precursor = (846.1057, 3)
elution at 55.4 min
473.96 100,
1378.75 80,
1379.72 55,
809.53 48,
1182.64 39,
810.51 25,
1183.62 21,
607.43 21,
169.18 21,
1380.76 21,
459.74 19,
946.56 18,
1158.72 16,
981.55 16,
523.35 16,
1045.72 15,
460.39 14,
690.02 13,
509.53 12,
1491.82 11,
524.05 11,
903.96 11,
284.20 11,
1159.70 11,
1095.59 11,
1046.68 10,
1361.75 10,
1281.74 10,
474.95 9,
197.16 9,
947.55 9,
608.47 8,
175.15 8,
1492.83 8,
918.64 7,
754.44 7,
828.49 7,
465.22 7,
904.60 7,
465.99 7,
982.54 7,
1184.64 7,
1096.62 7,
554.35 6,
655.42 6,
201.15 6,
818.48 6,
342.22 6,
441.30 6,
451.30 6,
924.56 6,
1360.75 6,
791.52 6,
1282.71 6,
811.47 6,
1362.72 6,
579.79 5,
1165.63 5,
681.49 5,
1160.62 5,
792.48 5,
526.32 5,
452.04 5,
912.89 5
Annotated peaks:
473.96,b8++
1378.75,y13
1379.72,y13 13C
809.53,y7 or b7
1182.64,y11
1183.62,y11 13C
607.43,y5
946.56,b8
1158.72,b10
981.55,y9
523.35,b9++
1045.72,b9
460.39,y4
690.02,y13++
1491.82,y14
1159.70,b10 13C
1095.59,y10
1046.68,b9 13C
1361.75,y13-NH3
1281.74,y12
947.55,b8 13C
608.47,y5 13C
175.15,y1
1492.83,y14 13C
918.64,a8
982.54,y9 13C
1096.62,y10 13C
342.22,y3-NH3
924.56,y8
1360.75,y13-H2O
1282.71,y12 13C
1362.72,y13-NH3 13C
1165.63,y11-NH3
Candidate: KYEALGFHVIPVSNGDSDFTALR (0.99)
Modified residues: none; Elemental formula: C115H174N30O35; Share of listed intensity explained: 69%; Cleavages seen: 11 of 22; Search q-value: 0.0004; Organism: Trypanosoma brucei; Neutral mass: 2535.295 Da

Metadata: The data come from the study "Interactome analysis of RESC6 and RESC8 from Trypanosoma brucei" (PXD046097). Biological source: Trypanosoma brucei. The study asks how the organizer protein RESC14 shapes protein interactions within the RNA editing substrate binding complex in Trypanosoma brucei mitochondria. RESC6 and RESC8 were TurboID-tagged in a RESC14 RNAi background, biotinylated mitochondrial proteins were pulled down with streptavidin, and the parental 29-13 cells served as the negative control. Sample conditions: strain: procyclic form 29-13; material: mitochondrial extract; extract: streptavidin pulldown of biotinylated proteins; genotype: parental (no TurboID). Proteolysis: trypsin. Instrument = Orbitrap Fusion Lumos; fragmentation = HCD. Fragment m/z values are accurate only to about 0.5.